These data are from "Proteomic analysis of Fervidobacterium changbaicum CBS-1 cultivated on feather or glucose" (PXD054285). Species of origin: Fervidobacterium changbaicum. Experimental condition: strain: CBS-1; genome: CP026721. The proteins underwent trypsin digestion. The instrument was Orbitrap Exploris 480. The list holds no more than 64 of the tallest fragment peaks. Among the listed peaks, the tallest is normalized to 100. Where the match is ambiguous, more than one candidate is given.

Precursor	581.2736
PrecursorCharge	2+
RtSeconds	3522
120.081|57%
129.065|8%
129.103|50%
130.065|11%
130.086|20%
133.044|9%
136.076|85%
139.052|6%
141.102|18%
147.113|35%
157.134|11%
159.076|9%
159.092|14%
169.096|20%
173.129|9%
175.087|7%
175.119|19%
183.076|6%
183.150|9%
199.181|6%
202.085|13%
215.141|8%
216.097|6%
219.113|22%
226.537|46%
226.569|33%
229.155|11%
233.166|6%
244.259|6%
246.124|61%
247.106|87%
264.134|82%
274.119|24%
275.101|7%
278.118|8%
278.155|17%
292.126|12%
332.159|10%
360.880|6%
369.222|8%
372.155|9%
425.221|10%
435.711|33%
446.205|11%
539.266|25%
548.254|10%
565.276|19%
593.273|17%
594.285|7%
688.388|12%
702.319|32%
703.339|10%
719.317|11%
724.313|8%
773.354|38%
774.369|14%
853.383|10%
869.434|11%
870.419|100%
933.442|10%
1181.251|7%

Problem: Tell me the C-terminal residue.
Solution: Lysine, symbol K.

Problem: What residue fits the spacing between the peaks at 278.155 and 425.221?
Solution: The spacing comes out at 147.066. That corresponds to phenylalanine (F), residue mass 147.068.

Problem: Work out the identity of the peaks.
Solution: 147.113 y1 +K, 278.155 y2 +M, 425.221 y3 +F, 539.266 y4 +N, 702.319 y5 +Y, 773.354 y6 +A, 870.419 y7 +P, 435.711 y7++, 292.126 b2 +QY, 129.103 y1-H2O, 130.086 y1-NH3, 853.383 y7-NH3, 274.119 b2-H2O, 275.101 b2-NH3, 372.155 b3-NH3, 719.317 b6-H2O, 264.134 a2, 141.102 internal PA-CO, 169.096 internal PA, 332.159 internal YPA, 446.205 internal PAYN, 593.273 internal PAYNF, 724.313 internal PAYNFM, 120.081 imm F, 136.076 imm Y

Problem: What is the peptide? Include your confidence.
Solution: QYPAYNFMK (high)

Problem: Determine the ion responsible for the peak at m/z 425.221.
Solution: The peak at m/z 425.221 is the ion y3, which here means the last 3 residues (FMK), charge 1+.

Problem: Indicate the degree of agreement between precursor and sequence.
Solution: Calculated m/z 581.2735 implies an error of +0.2 ppm.